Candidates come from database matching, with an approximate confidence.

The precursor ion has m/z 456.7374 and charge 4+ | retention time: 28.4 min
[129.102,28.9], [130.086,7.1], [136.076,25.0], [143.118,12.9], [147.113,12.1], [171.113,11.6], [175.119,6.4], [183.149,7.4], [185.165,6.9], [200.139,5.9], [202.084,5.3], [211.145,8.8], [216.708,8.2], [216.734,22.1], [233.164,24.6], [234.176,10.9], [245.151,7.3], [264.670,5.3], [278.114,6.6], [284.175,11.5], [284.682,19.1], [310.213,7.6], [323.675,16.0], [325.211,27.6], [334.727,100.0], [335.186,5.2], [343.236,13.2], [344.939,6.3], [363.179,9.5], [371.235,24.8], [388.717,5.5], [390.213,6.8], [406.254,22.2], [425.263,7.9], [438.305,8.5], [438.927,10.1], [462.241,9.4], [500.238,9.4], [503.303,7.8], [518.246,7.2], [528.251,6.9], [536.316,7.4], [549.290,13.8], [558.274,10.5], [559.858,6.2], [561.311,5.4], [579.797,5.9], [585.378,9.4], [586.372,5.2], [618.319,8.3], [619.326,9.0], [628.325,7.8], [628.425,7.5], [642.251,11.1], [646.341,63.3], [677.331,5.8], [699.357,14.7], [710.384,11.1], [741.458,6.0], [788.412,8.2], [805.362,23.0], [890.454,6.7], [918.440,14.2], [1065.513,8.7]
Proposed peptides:
  FLERQNYNIPAGHHK: 0.90
Calculated mass: 1822.9227 Da
Protein match: 3'-5' exoribonuclease HELZ2 (Helz2, E9QAM5)
Species: Mus musculus
Measured neutral mass: 1822.920 Da
Peak identities:
* 129.102 = y1-H2O
* 130.086 = y1-NH3
* 136.076 = imm(Y)
* 147.113 = y1
* 233.164 = a2
* 284.175 = y2
* 323.675 = y6(2+)
* 363.179 = int(PAGH)
* 500.238 = int(PAGHH)
* 528.251 = int(ERQN)
* 549.290 = y5
* 646.341 = y6
* 788.412 = b6
* 1065.513 = b8

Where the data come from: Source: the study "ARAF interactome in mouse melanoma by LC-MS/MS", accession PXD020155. Taxonomy: Mus musculus. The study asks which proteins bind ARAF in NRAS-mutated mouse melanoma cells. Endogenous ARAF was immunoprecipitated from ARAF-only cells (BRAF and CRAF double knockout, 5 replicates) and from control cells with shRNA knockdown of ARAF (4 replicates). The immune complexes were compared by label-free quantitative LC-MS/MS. Sample conditions: strain: NRAS-mutated mouse melanoma cells; material: cultured melanoma cells; medium: HAM F-12 with 10% fetal bovine serum; extract: anti-ARAF immunoprecipitation, on-bead tryptic digest. The digesting enzyme was trypsin. Recorded with HCD fragmentation (instrument: Q Exactive HF-X).